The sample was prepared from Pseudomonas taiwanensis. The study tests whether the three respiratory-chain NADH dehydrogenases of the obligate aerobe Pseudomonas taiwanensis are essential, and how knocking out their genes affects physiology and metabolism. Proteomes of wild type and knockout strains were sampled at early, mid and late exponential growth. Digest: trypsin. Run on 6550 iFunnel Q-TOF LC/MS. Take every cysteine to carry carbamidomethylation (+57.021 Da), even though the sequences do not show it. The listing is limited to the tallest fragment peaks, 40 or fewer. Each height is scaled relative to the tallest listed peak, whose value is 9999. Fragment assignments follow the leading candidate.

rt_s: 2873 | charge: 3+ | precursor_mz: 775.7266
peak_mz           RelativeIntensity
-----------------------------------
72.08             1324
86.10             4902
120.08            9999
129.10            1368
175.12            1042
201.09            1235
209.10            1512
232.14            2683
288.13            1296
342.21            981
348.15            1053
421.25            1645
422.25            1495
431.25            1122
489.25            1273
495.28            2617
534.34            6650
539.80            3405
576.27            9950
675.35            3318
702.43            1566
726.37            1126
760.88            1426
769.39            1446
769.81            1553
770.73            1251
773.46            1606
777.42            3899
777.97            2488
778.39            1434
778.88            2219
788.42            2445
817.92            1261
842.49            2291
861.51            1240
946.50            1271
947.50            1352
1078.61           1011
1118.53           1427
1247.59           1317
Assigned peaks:
mz,ion
175.12,y1
232.14,y2
576.27,y5
675.35,y6
788.42,y7
946.50,y9
1118.53,y11
1247.59,y12
209.10,b2
421.25,b4
534.34,b5
702.43,b7
773.46,b8
1078.61,b11
539.80,b11^2
769.39,b16^2
842.49,b9-H2O
495.28,b10-H2O^2
201.09,int AE
348.15,int FAE
72.08,imm(V)
86.10,imm(L/I)
120.08,imm(F)
947.50,y9+i
Best match: AHLVLPAASFAEGDGTLVSQEGR
Posterior probability: 0.99
Next best: none found
PTMs: none; Chemical formula: C101H161N29O34; Theoretical neutral mass: 2324.1761 Da; Bonds covered: 13 of 22; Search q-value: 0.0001; Precursor neutral mass: 2324.158 Da; Residues the ladder does not order: A1-H2, L3-V4, P6-A7, S9-A11, G13-D14, G15-T16, S19-E21